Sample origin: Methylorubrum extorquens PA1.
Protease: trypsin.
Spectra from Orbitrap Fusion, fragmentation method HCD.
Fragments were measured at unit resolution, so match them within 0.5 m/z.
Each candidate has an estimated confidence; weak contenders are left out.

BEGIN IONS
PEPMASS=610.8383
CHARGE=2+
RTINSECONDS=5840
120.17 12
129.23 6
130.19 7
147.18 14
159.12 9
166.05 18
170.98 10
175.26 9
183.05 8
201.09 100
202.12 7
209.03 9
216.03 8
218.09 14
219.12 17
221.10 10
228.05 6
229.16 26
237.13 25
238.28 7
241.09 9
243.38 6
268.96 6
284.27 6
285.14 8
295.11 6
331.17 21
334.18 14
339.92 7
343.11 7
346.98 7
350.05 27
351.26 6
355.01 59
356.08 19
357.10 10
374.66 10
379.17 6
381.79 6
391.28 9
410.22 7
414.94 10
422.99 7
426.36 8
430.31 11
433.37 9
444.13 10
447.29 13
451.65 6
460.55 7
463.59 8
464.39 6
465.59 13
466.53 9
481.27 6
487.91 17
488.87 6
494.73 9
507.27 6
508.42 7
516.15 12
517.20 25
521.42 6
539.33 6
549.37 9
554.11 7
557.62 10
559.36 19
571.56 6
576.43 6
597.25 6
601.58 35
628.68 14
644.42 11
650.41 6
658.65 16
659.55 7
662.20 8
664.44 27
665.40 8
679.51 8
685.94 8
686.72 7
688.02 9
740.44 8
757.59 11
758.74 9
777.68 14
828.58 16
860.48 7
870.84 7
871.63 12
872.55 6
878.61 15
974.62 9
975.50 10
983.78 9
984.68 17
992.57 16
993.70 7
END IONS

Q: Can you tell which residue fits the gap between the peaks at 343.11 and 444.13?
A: Peak-to-peak difference 101.02; matches threonine (T), residue mass 101.05.

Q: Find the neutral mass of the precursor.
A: Neutral mass: 1219.662 Da; formula: (m/z − 1.00728) × 2.

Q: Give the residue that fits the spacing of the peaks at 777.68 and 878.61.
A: A residue mass of 101.05, that of threonine (T), matches the observed gap of 100.93.

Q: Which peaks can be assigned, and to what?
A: 147.18 is y1, 218.09 is y2, 331.17 is y3, 517.20 is y4, 664.44 is y5, 777.68 is y6, 878.61 is y7, 992.57 is y8, 229.16 is b2, 343.11 is b3, 444.13 is b4, 129.23 is y1-H2O, 130.19 is y1-NH3, 860.48 is y7-H2O, 974.62 is y8-H2O, 426.36 is b4-H2O, 539.33 is b5-H2O, 201.09 is a2, 601.58 is prec-H2O 2+, 120.17 is imm F, 159.12 is imm W, 665.40 is y5 13C, 993.70 is y8 13C

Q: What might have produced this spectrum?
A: DLNTLFWIAK
Assignment confidence: 99%
Close rivals: none in contention

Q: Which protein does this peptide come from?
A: Bifunctional uridylyltransferase/uridylyl-removing enzyme (glnD, A0AAX3WG94), residues 234 to 243.

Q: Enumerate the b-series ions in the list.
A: b2, b3 and b4.